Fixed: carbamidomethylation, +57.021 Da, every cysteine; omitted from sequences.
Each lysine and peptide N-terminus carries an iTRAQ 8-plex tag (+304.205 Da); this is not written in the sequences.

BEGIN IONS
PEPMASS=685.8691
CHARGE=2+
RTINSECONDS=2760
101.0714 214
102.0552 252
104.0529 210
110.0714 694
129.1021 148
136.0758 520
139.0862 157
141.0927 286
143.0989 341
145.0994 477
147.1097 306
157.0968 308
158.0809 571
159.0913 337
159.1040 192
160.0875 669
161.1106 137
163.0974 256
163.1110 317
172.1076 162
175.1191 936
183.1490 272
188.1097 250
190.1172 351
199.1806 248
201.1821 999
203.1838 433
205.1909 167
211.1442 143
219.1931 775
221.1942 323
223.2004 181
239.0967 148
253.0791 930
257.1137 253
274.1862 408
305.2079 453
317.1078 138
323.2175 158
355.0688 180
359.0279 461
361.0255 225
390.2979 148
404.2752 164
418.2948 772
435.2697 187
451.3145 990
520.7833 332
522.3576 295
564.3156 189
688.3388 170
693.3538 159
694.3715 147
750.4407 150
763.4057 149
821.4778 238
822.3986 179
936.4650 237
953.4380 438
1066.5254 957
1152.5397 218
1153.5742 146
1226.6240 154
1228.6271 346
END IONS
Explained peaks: 102.0552: Imm-E, 104.0529: Imm-M, 175.1191: y1, 390.2979: a1, 418.2948: b1, 435.2697: y3, 564.3156: y4, 693.3538: y5, 822.3986: y6, 936.4650: b5, 953.4380: y7
Suggested sequence: LMEEEFIR (0.99)
Modified residues: only the fixed ones; Share of listed intensity explained: 17%; Backbone bonds with an ion: 6 of 7; Protein: 26S protease regulatory subunit 4 (C7M84_023157, A0A3R7NCQ6); Location: 34-41; Species: Penaeus vannamei; Stretches of unproven order: F6-I7

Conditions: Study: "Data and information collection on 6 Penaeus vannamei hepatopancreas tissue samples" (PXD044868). The biological source of the sample is Penaeus vannamei. Proteins were cut into peptides with trypsin. What were the spectra measured on? Q Exactive HF.